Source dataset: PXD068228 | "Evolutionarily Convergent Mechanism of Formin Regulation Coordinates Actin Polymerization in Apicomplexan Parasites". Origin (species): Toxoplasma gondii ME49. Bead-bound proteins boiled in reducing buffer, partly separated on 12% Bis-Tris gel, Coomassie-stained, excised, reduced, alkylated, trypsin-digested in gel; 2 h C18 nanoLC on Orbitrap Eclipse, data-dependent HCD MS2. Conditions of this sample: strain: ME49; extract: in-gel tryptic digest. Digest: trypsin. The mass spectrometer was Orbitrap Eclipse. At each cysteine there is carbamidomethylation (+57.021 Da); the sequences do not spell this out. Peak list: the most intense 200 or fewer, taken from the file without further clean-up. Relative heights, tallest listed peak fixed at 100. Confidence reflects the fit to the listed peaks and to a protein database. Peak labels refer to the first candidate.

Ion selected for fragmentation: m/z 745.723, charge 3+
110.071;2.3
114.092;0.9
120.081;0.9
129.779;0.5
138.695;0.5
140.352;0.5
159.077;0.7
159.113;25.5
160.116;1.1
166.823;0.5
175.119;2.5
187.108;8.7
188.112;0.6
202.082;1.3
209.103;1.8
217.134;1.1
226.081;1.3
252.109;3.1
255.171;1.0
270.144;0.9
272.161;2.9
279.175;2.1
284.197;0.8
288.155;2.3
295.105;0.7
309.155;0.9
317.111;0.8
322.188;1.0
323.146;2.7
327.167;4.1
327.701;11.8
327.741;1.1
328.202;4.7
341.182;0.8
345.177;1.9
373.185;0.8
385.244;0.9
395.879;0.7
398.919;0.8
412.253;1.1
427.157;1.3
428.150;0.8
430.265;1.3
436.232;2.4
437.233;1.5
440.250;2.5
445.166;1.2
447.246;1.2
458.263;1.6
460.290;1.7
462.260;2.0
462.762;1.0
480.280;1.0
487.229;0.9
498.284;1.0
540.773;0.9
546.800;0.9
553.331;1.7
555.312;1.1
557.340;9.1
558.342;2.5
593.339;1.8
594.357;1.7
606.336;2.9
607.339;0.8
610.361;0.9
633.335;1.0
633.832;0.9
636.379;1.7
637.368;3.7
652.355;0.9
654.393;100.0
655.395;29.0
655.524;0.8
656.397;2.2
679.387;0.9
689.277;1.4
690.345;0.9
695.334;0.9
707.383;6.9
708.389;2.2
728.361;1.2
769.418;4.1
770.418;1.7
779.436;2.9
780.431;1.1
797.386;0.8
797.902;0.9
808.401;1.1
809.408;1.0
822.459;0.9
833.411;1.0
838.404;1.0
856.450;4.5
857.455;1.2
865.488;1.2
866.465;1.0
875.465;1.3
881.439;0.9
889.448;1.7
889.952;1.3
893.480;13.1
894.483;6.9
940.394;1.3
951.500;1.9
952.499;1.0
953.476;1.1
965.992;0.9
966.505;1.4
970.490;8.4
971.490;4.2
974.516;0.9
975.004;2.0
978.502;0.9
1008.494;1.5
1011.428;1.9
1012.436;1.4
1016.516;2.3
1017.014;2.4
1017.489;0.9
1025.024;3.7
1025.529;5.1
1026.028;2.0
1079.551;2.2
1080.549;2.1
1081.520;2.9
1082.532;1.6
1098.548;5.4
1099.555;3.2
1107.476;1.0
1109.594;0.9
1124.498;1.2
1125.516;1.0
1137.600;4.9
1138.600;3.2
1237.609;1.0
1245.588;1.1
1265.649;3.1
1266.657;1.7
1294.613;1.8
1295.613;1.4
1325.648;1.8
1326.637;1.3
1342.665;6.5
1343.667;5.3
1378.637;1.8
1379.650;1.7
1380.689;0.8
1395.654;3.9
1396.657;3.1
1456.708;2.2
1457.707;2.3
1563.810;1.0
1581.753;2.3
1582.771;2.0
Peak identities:
* 175.12 = y1
* 460.29 = y4
* 557.34 = y5
* 279.18 = y5++
* 654.39 = y6
* 327.70 = y6++
* 769.42 = y7
* 856.45 = y8
* 970.49 = y9
* 1098.55 = y10
* 1342.67 = y12
* 1456.71 = y13
* 797.39 = y14++
* 889.45 = y16++
* 974.52 = y18++
* 1025.02 = y19++
* 187.11 = b2
* 288.16 = b3
* 345.18 = b4
* 458.26 = b5
* 779.44 = b8
* 893.48 = b9
* 447.25 = b9++
* 1137.60 = b11
* 1265.65 = b12
* 633.34 = b12++
* 690.35 = b13++
* 1581.75 = b15
* 636.38 = y6-H2O
* 637.37 = y6-NH3
* 953.48 = y9-NH3
* 1081.52 = y10-NH3
* 540.77 = y10-H2O++
* 1325.65 = y12-NH3
* 965.99 = y18-NH3++
* 1016.52 = y19-NH3++
* 270.14 = b3-H2O
* 327.17 = b4-H2O
* 440.25 = b5-H2O
* 553.33 = b6-H2O
* 875.47 = b9-H2O
* 159.11 = a2
* 430.27 = a5
* 865.49 = a9
* 159.08 = int(TG)
* 202.08 = int(NS)
* 209.10 = int(AH)
* 252.11 = int(HN)
* 272.16 = int(TGL)
* 284.20 = int(GLL)
* 317.11 = int(NSD)
* 322.19 = int(LAH)
* 323.15 = int(AHN)
* 373.19 = int(PFQ)
* 385.24 = int(TGLL)
* 436.23 = int(LAHN)
* 445.17 = int(QNSD)
* 480.28 = int(PPTAL)
* 487.23 = int(NPFQ)
* 110.07 = imm. H
* 120.08 = imm. F
* 160.12 = a2 13C
* 188.11 = b2 13C
* 328.20 = y6++ 13C
* 437.23 = int(LAHN) 13C
* 558.34 = y5 13C
* 633.83 = b12++ 13C
* 655.40 = y6 13C
* 656.40 = y6 13C2
* 770.42 = y7 13C
* 857.46 = y8 13C
* 889.95 = y16++ 13C
* 894.48 = b9 13C
* 971.49 = y9 13C
* 1017.01 = y19-NH3++ 13C
* 1025.53 = y19++ 13C
* 1026.03 = y19++ 13C2
* 1082.53 = y10-NH3 13C
* 1099.56 = y10 13C
* 1138.60 = b11 13C
* 1266.66 = b12 13C
* 1343.67 = y12 13C
* 1457.71 = y13 13C
Putative peptide: SVTGLLAHNPFQNSDPPTALR
Confidence: high, 99%
Alternatives: none close
Mods: none | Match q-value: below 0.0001 | Protein: Rhoptry protein ROP14 (ROP14, A0A125YXB1) | Location: 727-747 | Protein's organism: Toxoplasma gondii | Neutral mass: 2234.147 Da